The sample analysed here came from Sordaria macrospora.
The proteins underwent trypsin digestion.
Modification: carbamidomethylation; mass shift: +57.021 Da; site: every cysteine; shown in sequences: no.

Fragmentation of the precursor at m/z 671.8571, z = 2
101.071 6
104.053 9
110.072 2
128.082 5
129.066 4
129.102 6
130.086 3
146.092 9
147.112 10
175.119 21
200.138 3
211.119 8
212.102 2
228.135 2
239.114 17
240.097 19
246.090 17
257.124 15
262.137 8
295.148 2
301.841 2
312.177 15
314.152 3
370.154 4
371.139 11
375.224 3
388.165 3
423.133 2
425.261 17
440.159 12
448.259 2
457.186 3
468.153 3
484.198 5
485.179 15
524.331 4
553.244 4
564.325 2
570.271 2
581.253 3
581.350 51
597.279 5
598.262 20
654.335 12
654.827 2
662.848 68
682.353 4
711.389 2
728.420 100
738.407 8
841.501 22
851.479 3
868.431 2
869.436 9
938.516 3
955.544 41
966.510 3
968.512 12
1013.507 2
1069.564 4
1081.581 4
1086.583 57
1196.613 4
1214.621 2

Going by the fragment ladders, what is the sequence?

Charge 2+ and m/z 671.8571 put the neutral mass of the precursor at 1341.700 Da.

Here is the y series, read from the C-terminus and starting from water plus a proton (19.018):
y1 175.119: +156.101 = R
y2 312.177: +137.058 = H
y3 425.261: +113.084 = L/I
y4 524.331: +99.070 = V
y5 581.350: +57.019 = G
y6 728.420: +147.070 = F
y7 841.501: +113.081 = L/I
y8 955.544: +114.043 = N
y9 1086.583: +131.039 = M
Spacing between the final y ion and MH+: 256.12 = maybe Q + Q

b series read N-terminus first; origin at a proton (1.007):
b2 257.124: +256.117 = maybe Q + Q
b3 388.165: +131.041 = M

These singly charged ions give only part of the sequence: <256.117>MNLFGVLHR. Leu and Ile weigh the same, so both are written L.

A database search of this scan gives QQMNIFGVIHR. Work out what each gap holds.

Gap 256.117 -> QQ (256.117)
Calculated mass 1341.698 Da; observed 1341.700 Da.

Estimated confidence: 0.99
Fragment assignments: 728.420 (y(6)); 662.848 (parent-H2O++); 1086.583 (y(9)); 581.350 (y(5)); 955.544 (y(8)); 841.501 (y(7)); 175.119 (y(1)); 598.262 (b(5)-NH3); 240.097 (b(2)-NH3); 239.114 (b(2)-H2O); 425.261 (y(3)); 246.090 (internal-MN); 257.124 (b(2)); 485.179 (b(4)-NH3); 312.177 (y(2)); 371.139 (b(3)-NH3); 104.053 (imm(M)); 101.071 (a(1)); 597.279 (b(5)-H2O); 484.198 (b(4)-H2O); 524.331 (y(4)); 370.154 (b(3)-H2O); 1069.564 (y(9)-NH3); 388.165 (b(3)); 938.516 (y(8)-NH3); 200.138 (internal-NI-CO); 228.135 (internal-NI); 295.148 (y(2)-NH3); 711.389 (y(6)-NH3); 110.072 (imm(H)); 564.325 (y(5)-NH3)